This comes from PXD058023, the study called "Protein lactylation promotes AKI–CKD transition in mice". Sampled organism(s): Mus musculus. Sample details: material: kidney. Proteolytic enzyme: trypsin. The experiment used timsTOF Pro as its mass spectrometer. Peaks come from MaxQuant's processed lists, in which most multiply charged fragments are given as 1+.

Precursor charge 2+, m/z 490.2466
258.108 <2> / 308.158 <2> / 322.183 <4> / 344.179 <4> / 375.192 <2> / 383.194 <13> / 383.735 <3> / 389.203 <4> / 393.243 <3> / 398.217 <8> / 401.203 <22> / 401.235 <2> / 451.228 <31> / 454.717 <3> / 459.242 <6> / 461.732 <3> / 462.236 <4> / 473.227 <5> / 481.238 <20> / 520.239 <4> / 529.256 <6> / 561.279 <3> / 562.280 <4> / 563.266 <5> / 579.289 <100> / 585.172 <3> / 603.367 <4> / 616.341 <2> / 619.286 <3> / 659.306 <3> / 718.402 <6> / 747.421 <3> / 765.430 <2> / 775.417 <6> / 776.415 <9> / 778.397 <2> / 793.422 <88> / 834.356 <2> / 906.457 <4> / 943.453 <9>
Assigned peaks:
  579.289 y4
  793.422 y5
  451.228 y3
  401.203 b3
  481.238 precursor-H2O^2
  383.194 b3-H2O
  529.256 b4
  775.417 y5-H2O
  322.183 y2
  344.179 EK[+86.0368] internal
  461.732 y6^2
  561.279 y4-H2O
  258.108 QE internal
Peptide: GEK[+86.0368]QEFR, probable, 90%
Share of listed intensity explained: 73%
Backbone bonds with an ion: 5 of 6
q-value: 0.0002
Protein match: Inter-alpha-trypsin inhibitor heavy chain H1 (Itih1, Q61702)
Position in protein: 528-534
Organism: Mus musculus
Neutral mass: 978.479 Da
Order not fixed by the main ion series: F6-R7